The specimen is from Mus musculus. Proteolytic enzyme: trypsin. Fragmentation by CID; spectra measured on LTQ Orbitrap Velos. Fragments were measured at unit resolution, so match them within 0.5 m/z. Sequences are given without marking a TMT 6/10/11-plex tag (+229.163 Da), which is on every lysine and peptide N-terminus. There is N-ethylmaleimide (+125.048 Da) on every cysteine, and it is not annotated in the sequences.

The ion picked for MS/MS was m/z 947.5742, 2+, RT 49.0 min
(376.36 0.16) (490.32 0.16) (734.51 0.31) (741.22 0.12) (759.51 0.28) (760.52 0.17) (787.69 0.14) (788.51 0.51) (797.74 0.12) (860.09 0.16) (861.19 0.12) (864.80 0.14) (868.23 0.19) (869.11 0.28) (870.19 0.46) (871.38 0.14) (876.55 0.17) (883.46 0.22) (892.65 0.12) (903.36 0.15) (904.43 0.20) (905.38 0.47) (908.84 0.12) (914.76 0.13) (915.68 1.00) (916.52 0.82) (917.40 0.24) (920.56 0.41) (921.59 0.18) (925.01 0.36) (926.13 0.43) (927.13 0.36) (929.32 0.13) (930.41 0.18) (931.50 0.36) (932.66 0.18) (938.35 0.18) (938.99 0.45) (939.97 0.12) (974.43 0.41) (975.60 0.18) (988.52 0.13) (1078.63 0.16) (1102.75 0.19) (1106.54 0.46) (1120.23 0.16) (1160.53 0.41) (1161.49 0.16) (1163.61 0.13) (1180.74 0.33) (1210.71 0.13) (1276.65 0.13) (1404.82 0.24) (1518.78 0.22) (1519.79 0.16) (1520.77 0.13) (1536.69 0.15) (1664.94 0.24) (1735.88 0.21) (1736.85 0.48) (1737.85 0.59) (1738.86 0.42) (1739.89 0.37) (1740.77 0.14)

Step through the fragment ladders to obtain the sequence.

Precursor neutral mass is 1893.134 Da (m/z 947.5742, charge state 2+).

y-ion series, C-terminus onward, starting at 19.018 (water plus a proton):
y1 376.36: +357.34 = K(+229.16)
y2 490.32: +113.96 = N
y? 788.51: +298.19 = a gap of unknown composition
y? 974.43: +185.92 = W
y? 1160.53: +186.10 = W
End of the y ladder to MH+: 733.61 = a gap that may be F + K(+229.16), or K(+229.16) + M(+15.99), after taking off the terminal +229.16 (this step gives no order)

Start at 1.007 (a proton) and follow the b series from the N-terminus:
b2 734.51: +733.50 = a gap that may be F + K(+229.16), or K(+229.16) + M(+15.99), after taking off the terminal +229.16 (this step gives no order)
b3 920.56: +186.05 = W
b4 1106.54: +185.98 = W
b5 1163.61: +57.07 = G
b6 1276.65: +113.04 = L/I
b7 1404.82: +128.17 = Q
b8 1518.78: +113.96 = N
The last b ion falls 357.35 short of MH+ minus water, which corresponds to K(+229.16)

Combined: [733.50 Da]WWGLQNK. These steps give only the mass of each gap. I and L are not distinguished.

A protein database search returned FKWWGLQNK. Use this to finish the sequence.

733.50 Da is (tmt)-FK(tmt), whose residues add up to 733.489.
The peptide's calculated mass is 1893.123 Da.

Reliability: secure
Peak labels: 376.36 y1 | 490.32 y2 | 734.51 b2 | 759.51 y8 2+ | 788.51 y5 | 892.65 a3 | 920.56 b3 | 921.59 b3 isotope | 938.99 prec-H2O 2+ | 974.43 y6 | 975.60 y6 isotope | 1078.63 a4 | 1106.54 b4 | 1160.53 y7 | 1161.49 y7 isotope | 1163.61 b5 | 1276.65 b6 | 1404.82 b7 | 1518.78 b8 | 1519.79 b8 isotope